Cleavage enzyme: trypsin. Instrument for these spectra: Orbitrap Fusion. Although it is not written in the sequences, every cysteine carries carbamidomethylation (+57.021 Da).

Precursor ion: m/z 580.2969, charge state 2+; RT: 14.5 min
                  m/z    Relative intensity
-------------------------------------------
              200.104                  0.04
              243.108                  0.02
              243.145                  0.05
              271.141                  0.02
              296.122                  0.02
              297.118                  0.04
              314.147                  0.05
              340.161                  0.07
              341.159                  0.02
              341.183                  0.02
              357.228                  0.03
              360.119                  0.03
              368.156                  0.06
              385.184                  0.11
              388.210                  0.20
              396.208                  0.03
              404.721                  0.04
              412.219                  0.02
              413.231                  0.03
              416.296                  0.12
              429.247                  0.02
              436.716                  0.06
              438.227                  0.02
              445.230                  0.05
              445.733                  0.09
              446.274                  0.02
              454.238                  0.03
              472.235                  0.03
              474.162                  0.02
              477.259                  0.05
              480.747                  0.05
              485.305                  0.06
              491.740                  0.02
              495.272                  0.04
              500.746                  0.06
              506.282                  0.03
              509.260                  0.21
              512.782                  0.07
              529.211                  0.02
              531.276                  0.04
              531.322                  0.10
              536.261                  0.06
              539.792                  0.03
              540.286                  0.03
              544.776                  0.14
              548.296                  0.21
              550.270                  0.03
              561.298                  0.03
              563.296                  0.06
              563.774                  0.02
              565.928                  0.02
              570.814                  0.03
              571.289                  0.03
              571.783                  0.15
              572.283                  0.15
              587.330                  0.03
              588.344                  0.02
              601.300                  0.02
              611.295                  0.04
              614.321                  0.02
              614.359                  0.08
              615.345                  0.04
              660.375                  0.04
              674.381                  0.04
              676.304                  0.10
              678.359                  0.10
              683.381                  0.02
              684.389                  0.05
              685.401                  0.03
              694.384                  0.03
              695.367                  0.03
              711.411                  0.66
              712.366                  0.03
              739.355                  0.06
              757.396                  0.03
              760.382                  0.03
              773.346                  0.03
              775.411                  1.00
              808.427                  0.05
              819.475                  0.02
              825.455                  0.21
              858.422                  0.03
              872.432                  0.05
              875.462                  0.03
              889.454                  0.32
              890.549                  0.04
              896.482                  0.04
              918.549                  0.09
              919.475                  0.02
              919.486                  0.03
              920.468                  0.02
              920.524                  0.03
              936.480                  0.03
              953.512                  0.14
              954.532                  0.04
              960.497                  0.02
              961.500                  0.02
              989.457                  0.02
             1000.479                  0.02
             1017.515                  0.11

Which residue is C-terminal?
R = arginine.

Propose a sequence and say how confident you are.
AAGANPM[+15.9949]DLKR
Reliability: 0.99
Runners-up: nothing close

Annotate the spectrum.
y6 (775.41), y6-CH4SO (711.41), y7 (889.45), p-CH4SO^2 (548.30), y9^2 (509.26), y7-CH4SO (825.46), y6^2 (388.21), p-NH3^2 M+1 (572.28), p-NH3^2 (571.78), y10^2 (544.78), y9-CH4SO (953.51), y3 (416.30), y9 (1017.52), b5 (385.18), y5 (678.36), y4 (531.32), y5-CH4SO (614.36), y10-CH4SO^2 (512.78), internal-GANP (340.16), b5-NH3 (368.16), y7-NH3^2 (436.72), y9-NH3^2 (500.75), y10-NH3^2 (536.26), y8^2 (480.75), internal-AGAN (314.15), a4 (243.15), y7-NH3 (872.43), y7^2 (445.23), y9-CH4SO^2 (477.26), b3 (200.10), y7-CH4SO^2 (413.23), internal-PM[+15.9949]D (360.12), y8-NH3^2 (472.24), p-H2O^2 (571.29), y6-H2O (757.40), internal-PM[+15.9949]DLK (601.30), internal-GAN (243.11), b4 (271.14), internal-NPM[+15.9949]D (474.16), y9-NH3 (1000.48), y8 M+1 (961.50), y8 (960.50)

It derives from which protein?
Chaperonin GroEL (groL, A0AA94JPB4, Flavobacterium columnare), residues 107 to 117 (not unique: other genes encoding it, 3).